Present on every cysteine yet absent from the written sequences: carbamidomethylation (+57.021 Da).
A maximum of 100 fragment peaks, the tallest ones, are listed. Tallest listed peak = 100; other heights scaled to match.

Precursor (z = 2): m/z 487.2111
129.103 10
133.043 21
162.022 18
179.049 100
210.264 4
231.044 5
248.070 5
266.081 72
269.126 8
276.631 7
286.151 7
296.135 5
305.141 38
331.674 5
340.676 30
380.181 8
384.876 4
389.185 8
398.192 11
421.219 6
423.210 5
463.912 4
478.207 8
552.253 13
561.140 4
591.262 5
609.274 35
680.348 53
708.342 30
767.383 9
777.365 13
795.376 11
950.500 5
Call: (ac)-SRHEGVSC, secure
PTMs: acetylation on the N-terminus
Molecular formula: C37H60N14O15S
Monoisotopic mass: 972.4083 Da
Mass error: -0.7 ppm
Share of listed intensity explained: 82%
Bond coverage: 6 of 7
Neutral mass: 972.408 Da
Marked peaks: 133.043 = Imm-C(cam) | 179.049 = y1 | 248.070 = y2-H2O | 266.081 = y2 | 269.126 = b2-NH3 | 276.631 = b4^2+ | 286.151 = b2 | 296.135 = b5-H2O^2+ | 305.141 = b5^2+ | 389.185 = b7-H2O^2+ | 398.192 = b7^2+ | 423.210 = b3 | 478.207 = prec-H2O^2+ | 552.253 = b4 | 591.262 = b5-H2O | 609.274 = b5 | 680.348 = a6 | 708.342 = b6 | 767.383 = a7 | 777.365 = b7-H2O | 795.376 = b7

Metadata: Proteins were subjected to digestion with Asp-N. Fragmentation by HCD; spectra measured on Orbitrap Exploris 480.